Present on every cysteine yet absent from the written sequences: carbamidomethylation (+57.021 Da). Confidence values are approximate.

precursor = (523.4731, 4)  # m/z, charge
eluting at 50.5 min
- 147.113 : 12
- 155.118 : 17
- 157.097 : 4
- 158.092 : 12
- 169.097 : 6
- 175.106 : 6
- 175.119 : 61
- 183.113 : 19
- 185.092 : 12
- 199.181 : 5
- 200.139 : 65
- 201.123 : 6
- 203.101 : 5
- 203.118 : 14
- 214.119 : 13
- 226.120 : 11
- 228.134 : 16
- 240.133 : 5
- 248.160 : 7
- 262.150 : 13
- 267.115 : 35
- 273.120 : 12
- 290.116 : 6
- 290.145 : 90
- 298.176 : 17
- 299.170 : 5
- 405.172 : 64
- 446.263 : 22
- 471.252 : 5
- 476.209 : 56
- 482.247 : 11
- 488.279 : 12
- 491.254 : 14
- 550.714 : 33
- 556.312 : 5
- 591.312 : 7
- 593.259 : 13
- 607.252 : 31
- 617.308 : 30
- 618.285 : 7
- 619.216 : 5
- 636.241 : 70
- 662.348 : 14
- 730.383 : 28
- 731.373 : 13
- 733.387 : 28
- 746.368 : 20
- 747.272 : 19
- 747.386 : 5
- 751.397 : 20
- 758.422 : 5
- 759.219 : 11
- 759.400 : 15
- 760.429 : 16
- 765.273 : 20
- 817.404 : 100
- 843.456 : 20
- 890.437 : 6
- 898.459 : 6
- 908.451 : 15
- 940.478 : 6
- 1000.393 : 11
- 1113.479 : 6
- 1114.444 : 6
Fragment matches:
290.145 → y2
636.241 → y5
405.172 → y3
175.119 → y1
476.209 → y4
550.714 → b9^2
607.252 → b10^2
765.273 → y6
747.272 → y6-H2O
214.119 → b2
158.092 → y1-NH3
273.120 → y2-NH3
619.216 → y5-NH3
471.252 → b4
Suggested sequence: VNKECCHGDLLECADDR
Match confidence: 0.99
PTMs: only the fixed ones
Molecular formula: C81H131N27O32S3
Calculated monoisotopic mass: 2089.8616 Da
Error: +0.8 ppm
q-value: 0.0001
Order not fixed by the main ion series: V1-N2, K3-E4, C5-D9

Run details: The digest was prepared with trypsin. Instrument for these spectra: Q Exactive Plus.